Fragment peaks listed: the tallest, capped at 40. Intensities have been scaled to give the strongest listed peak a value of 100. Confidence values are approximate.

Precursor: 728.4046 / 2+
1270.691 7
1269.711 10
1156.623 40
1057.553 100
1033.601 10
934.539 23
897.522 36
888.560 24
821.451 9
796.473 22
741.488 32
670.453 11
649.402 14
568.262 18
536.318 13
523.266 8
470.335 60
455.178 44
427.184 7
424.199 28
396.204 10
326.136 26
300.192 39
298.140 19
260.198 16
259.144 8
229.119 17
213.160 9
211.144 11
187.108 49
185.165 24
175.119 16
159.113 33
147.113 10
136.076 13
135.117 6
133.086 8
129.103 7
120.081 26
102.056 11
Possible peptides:
* SVLVC[+57.0215]TFLTLFR | 99%
PTMs: carbamidomethylation on C5 | Chemical formula: C68H110N16O17S | Precursor error: -0.6 ppm | Explained intensity: 49% | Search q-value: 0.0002 | Protein: Protein RER1 (Tb07.22O10.590, Q57XM3) | Residues: 122-133 | Taxon: Trypanosoma brucei | Order not shown by the fragments: S1-V2, T9-F11
Peak annotations:
mz,ion
175.12,y1
536.32,y4
649.40,y5
796.47,y6
897.52,y7
1057.55,y8
1156.62,y9
1269.71,y10
187.11,b2
300.19,b3
159.11,a2
185.17,VL-CO internal
213.16,VL internal
120.08,immonium F

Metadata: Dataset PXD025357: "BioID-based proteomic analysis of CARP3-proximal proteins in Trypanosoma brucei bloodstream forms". Sampled organism(s): Trypanosoma brucei. Sample conditions: material: cells; time: bloodstream form. The protease here was trypsin. Instrument of acquisition: Q Exactive. The peak lists were processed by MaxQuant, which moves fragments of known charge to their 1+ m/z.